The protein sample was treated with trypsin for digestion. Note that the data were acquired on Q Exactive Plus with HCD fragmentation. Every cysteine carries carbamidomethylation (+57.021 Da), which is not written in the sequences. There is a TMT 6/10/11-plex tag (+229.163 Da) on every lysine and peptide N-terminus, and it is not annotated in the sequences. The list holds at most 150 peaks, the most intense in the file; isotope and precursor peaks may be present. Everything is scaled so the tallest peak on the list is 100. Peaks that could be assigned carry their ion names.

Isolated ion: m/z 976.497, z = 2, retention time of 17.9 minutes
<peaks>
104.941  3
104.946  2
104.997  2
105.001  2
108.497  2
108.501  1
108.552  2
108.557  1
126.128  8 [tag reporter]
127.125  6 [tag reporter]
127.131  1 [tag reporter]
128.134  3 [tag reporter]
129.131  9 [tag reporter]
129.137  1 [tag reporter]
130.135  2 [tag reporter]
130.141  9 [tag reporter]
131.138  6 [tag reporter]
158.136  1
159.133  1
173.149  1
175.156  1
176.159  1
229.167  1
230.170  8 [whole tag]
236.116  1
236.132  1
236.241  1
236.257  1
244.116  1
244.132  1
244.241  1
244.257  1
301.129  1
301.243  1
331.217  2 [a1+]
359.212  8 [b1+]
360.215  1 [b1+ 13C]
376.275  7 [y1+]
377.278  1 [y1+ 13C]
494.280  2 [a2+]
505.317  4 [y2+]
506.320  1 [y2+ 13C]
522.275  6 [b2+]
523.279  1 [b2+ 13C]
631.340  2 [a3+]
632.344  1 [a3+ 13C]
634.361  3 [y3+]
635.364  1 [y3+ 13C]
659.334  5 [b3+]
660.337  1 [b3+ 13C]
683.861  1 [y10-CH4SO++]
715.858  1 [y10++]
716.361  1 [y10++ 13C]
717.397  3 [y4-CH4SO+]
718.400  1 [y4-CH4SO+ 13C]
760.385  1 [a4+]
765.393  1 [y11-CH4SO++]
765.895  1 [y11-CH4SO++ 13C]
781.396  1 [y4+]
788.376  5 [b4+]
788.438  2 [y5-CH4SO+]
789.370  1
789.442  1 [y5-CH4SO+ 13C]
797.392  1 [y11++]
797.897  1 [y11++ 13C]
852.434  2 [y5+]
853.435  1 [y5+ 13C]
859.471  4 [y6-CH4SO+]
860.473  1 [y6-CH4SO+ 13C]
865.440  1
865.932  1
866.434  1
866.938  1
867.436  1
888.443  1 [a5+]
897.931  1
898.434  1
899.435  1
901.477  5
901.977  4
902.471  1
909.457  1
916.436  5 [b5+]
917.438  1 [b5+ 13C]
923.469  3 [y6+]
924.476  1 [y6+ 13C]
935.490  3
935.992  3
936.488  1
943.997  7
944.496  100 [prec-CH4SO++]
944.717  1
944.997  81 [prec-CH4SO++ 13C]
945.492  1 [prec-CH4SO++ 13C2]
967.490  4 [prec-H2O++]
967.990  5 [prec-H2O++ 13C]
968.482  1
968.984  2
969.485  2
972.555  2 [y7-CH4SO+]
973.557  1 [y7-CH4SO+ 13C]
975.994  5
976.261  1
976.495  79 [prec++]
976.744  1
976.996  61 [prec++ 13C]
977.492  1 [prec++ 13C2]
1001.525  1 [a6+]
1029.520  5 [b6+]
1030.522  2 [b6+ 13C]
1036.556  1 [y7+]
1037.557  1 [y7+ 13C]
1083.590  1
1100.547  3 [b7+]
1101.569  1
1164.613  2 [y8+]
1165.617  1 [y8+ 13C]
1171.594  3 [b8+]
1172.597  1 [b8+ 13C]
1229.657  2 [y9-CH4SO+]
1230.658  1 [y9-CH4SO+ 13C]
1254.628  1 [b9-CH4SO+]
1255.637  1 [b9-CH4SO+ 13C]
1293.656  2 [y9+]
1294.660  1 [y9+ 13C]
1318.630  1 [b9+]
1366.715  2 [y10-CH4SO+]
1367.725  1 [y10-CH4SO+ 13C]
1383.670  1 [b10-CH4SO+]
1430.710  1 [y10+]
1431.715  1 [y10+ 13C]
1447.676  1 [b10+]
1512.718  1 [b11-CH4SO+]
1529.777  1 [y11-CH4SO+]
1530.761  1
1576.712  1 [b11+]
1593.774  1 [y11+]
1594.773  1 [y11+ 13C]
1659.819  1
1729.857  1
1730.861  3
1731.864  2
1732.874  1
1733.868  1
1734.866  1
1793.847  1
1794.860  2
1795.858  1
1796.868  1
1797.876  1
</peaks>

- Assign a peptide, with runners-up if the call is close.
  * EYHEQLAAM[Oxidation]EEK (99%)